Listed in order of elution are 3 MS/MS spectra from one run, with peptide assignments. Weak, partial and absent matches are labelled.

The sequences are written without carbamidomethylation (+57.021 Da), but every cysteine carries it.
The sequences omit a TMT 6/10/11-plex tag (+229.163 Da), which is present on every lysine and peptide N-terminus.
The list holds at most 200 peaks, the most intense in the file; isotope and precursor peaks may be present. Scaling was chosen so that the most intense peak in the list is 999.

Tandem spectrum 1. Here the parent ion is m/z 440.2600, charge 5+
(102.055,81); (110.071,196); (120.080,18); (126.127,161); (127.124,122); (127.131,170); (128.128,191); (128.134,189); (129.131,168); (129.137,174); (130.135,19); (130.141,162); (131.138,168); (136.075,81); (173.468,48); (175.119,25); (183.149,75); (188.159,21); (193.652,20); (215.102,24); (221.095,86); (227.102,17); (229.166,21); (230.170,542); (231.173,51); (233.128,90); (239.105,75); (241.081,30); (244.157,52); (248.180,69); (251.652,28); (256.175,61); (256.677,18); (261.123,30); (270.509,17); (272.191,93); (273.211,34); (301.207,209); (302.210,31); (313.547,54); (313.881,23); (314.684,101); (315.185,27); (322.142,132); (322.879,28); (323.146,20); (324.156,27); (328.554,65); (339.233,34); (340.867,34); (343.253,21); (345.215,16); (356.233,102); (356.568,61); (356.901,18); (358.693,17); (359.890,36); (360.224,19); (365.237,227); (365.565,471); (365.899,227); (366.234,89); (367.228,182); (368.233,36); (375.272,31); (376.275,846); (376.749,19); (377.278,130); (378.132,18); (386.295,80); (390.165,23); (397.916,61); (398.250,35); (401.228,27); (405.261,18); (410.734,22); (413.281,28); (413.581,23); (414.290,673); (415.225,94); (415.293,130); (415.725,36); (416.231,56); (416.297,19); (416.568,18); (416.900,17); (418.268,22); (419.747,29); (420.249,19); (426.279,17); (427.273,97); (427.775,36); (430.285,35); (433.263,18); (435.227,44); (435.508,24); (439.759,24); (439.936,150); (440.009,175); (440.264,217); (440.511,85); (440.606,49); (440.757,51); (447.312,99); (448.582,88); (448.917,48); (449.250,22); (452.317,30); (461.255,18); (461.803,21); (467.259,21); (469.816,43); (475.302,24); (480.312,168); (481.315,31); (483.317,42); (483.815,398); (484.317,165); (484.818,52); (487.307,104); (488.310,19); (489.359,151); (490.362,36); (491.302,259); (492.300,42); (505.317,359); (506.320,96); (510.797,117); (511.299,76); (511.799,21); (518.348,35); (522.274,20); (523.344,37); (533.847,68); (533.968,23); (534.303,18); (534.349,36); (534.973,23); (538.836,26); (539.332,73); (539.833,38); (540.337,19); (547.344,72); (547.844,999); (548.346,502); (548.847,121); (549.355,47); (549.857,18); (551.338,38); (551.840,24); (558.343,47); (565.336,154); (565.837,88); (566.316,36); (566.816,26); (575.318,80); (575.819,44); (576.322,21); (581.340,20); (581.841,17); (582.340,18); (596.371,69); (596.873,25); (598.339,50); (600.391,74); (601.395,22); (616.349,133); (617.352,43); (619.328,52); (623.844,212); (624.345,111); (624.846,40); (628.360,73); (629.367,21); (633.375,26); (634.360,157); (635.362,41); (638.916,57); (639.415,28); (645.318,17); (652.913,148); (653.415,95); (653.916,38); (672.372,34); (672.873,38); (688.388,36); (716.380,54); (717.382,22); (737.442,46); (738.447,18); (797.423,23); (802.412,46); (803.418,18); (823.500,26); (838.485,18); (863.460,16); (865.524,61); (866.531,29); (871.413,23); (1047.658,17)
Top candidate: unassigned

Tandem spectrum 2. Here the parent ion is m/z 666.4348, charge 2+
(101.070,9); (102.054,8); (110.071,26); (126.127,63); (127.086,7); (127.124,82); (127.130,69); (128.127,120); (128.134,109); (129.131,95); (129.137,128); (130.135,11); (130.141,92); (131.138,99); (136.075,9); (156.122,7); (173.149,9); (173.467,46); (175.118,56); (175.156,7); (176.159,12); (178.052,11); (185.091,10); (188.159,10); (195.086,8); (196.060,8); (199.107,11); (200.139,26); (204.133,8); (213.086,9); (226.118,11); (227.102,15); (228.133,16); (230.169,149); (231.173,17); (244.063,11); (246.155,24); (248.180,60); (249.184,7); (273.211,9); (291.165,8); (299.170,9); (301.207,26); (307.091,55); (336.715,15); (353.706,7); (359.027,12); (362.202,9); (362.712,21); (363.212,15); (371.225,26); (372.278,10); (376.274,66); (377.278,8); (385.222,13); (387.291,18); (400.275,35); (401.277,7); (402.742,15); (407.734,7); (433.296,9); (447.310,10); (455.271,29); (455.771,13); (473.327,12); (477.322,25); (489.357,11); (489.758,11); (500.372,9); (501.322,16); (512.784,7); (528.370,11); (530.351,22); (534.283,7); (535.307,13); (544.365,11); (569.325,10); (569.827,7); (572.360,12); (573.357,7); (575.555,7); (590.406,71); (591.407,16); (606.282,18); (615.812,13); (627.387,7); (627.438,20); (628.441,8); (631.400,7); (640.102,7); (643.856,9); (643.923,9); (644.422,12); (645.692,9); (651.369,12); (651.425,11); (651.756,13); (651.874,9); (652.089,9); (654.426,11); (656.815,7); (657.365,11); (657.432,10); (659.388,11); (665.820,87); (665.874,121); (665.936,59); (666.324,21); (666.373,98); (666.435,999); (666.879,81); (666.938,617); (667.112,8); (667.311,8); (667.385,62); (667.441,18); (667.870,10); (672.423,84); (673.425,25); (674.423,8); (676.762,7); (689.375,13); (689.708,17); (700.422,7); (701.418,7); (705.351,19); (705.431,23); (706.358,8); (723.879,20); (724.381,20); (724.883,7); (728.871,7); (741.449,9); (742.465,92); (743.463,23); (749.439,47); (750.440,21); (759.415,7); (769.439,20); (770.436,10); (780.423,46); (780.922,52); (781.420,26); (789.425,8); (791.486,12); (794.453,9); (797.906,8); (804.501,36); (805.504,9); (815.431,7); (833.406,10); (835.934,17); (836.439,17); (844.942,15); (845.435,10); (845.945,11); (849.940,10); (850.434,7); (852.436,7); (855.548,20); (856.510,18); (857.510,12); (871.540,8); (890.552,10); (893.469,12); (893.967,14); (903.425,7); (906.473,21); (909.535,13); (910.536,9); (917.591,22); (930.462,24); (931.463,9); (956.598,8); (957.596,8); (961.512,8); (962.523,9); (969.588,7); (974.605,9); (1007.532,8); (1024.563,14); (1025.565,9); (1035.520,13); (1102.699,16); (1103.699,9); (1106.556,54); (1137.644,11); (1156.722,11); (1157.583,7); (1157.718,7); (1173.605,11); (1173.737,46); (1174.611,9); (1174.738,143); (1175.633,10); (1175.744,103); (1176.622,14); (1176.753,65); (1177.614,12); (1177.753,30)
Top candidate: none found

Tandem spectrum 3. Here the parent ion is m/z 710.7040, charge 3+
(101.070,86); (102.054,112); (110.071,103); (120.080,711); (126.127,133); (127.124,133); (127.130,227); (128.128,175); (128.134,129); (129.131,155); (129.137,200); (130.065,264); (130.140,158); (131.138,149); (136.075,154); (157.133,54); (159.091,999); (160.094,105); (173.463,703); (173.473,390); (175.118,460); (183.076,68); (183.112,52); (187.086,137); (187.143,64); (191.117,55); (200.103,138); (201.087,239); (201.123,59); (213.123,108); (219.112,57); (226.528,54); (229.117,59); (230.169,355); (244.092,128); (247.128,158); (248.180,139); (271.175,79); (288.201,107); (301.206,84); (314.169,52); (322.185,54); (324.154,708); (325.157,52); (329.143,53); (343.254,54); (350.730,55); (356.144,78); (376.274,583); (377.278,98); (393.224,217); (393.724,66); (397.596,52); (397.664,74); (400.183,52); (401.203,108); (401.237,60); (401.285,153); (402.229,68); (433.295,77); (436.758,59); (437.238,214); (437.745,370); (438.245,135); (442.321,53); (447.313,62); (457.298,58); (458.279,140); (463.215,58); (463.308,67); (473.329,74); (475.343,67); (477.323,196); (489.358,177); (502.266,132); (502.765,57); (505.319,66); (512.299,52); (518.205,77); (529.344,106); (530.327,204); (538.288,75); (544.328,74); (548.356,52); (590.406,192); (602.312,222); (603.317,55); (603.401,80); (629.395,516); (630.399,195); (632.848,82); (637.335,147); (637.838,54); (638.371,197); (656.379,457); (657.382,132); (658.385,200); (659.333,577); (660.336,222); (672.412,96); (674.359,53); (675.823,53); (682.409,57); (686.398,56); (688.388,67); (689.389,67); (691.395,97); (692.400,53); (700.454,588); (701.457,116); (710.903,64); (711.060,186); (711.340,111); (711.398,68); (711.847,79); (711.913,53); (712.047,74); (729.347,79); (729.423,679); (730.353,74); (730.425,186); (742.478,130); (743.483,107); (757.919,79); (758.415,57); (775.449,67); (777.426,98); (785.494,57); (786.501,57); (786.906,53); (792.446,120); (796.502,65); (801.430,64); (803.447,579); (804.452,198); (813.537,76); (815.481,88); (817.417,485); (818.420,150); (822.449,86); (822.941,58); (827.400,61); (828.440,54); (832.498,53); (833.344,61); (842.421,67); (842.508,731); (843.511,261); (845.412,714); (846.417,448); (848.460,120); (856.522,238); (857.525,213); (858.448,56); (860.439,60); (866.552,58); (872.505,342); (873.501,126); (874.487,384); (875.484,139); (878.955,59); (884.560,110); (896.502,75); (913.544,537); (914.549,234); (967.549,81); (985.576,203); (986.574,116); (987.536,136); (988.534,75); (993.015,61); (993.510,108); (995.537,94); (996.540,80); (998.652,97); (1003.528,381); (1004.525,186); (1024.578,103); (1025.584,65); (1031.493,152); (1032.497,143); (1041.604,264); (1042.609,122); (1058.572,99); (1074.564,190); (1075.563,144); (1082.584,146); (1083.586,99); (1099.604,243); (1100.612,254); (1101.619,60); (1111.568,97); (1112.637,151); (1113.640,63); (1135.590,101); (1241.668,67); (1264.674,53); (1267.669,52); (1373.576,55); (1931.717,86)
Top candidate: AWDGWWNENIVELIR, secure, 99%
Annotated peaks: E immonium 102.054, tag reporter 126.127, tag reporter 127.124, tag reporter 127.130, tag reporter 128.128, tag reporter 128.134, tag reporter 129.131, tag reporter 129.137, tag reporter 130.140, tag reporter 131.138, W immonium 159.091, W immonium M+1 160.094, y1 175.118, whole tag 230.169, y2-NH3 271.175, y2 288.201, b1 301.206, y3 401.285, y4 530.327, b3 602.312, b3 M+1 603.317, y5 629.395, y5 M+1 630.399, b4 659.333, b4 M+1 660.336, y6 742.478, y6 M+1 743.483, a5 817.417, a5 M+1 818.420, b5-H2O 827.400, b5 845.412, b5 M+1 846.417, y7 856.522, y7 M+1 857.525, y8-H2O 967.549, b6 1031.493, b6 M+1 1032.497, y9-NH3 1082.584, y9-NH3 M+1 1083.586, y9 1099.604, y9 M+1 1100.612, y9 M+2 1101.619, y10-H2O 1267.669

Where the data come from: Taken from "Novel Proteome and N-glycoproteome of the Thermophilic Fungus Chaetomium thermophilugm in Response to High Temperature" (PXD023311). The sample was prepared from Thermochaetoides thermophila. Experimental condition: strain: CGMCC 3.17990; material: mycelium; medium: CCM medium; time: 3 days growth; temperature: 30, 50 and 55 °C mixed in one TMT set; fraction: 9. The protein sample was treated with trypsin for digestion. Acquired on Q Exactive Plus with HCD.